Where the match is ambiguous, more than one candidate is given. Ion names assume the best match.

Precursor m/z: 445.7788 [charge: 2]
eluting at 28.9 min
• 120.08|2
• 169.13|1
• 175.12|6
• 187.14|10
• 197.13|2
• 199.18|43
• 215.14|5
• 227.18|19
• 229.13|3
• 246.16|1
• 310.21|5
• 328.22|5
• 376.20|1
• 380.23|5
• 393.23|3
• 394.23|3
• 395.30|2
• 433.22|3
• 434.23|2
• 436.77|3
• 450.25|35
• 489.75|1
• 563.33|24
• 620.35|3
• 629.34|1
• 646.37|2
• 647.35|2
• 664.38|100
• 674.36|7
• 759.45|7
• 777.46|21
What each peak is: 175.12 = y1 +R; 246.16 = y2 +A; 393.23 = y3 +F; 450.25 = y4 +G; 563.33 = y5 +I; 664.38 = y6 +T; 777.46 = y7 +L; 227.18 = b2 +IL; 328.22 = b3 +T; 229.13 = y2-NH3; 376.20 = y3-NH3; 433.22 = y4-NH3; 646.37 = y6-H2O; 647.35 = y6-NH3; 759.45 = y7-H2O; 380.23 = y7-H2O²⁺; 310.21 = b3-H2O; 199.18 = a2; 436.77 = precursor-H2O²⁺; 187.14 = LT-CO internal; 197.13 = LT-H2O internal; 215.14 = LT internal; 120.08 = Imm-F
ID: ILTIGFAR
Assignment confidence: near certain, 99%
Alternative assignments: -
PTMs: none; Formula: C42H71N11O10; Theoretical neutral mass: 889.5385 Da; Matched intensity: 94%; Neutral mass: 889.543 Da

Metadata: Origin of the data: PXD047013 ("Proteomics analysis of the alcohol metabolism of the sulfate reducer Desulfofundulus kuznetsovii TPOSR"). This sample is of Desulfofundulus sp. TPOSR origin. Sample details: strain: TPOSR (DSM 110707); genome: GCF_011393055.1; material: cells; treatment: lactate (20 mM) as electron donor; time: mid-exponential phase. Peptides were generated by digestion with trypsin. Instrument: Orbitrap Exploris 480; fragmentation: HCD.